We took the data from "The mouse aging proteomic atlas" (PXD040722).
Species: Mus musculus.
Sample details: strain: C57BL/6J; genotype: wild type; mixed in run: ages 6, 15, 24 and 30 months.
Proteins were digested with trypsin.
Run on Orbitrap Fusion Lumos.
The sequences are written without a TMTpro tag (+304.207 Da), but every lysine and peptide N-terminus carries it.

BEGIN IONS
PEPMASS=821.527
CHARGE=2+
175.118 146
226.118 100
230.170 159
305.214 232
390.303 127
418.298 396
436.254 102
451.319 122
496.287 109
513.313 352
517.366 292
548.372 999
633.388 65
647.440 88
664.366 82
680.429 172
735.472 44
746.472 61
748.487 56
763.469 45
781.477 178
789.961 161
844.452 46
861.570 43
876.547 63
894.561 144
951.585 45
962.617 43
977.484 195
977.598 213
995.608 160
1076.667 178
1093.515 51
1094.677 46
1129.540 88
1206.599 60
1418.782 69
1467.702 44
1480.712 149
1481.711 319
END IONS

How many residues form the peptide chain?
9 residues long.

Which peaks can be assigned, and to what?
305.214 cleaved tag, 390.303 a1, 418.298 b1, 451.319 y1, 517.366 b2, 548.372 y2, 647.440 y3, 680.429 b3, 748.487 y4, 763.469 b4-H2O, 781.477 b4, 861.570 y5, 876.547 b5-H2O, 894.561 b5, 962.617 y6, 977.598 b6-H2O, 995.608 b6, 1076.667 b7-H2O, 1094.677 b7

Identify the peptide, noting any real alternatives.
LVYTLTVPK
Confidence: 99%

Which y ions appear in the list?
y1, y2, y3, y4, y5 and y6.

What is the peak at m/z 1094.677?
The ion at m/z 1094.677 is b7, corresponding to the first 7 residues (LVYTLTV), charge 1+.